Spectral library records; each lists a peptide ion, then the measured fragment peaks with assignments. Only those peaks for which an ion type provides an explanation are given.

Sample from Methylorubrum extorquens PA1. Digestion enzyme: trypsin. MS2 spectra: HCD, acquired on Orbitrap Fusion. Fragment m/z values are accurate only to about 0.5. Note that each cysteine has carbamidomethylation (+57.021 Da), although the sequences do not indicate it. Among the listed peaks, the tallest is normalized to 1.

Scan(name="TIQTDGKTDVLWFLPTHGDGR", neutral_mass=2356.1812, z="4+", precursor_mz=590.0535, mz=[120.16,159.12,175.04,187.10,215.21,232.15,315.07,343.05,370.24,404.15,426.90,444.28,541.30,581.57,593.71,672.65,739.46,740.41,852.49], intensity=[0.253,0.331,0.122,1.000,0.122,0.188,0.349,0.609,0.591,0.108,0.326,0.109,0.185,0.112,0.229,0.250,0.772,0.306,0.163], annotation=["imm. F","imm. W","y1","a2","b2","y2","a3","b3","y7 2+","y4","y8 2+","b4","y5","y15 3+","y10 2+","y18 3+","y7","y7 M+1","y8"])
Certainty: very strong, 99%

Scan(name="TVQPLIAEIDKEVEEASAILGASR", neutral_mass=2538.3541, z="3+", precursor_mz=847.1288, mz=[173.08,175.14,183.11,201.13,312.17,329.24,390.23,503.31,504.13,616.48,687.31,774.50,909.34,944.83,1103.61,1106.49,1170.48,1331.70], intensity=[0.283,0.059,0.057,0.232,0.054,0.177,0.262,0.149,0.067,0.093,0.063,0.182,0.087,0.256,0.095,1.000,0.089,0.052], annotation=["a2","y1","b2-H2O","b2","b3-NH3","b3","y4","y5","y5 M+1","y6","y7","y8","y17 2+","y18 2+","y11","y21 2+","y22 2+","y13"])
Certainty: very strong, 99%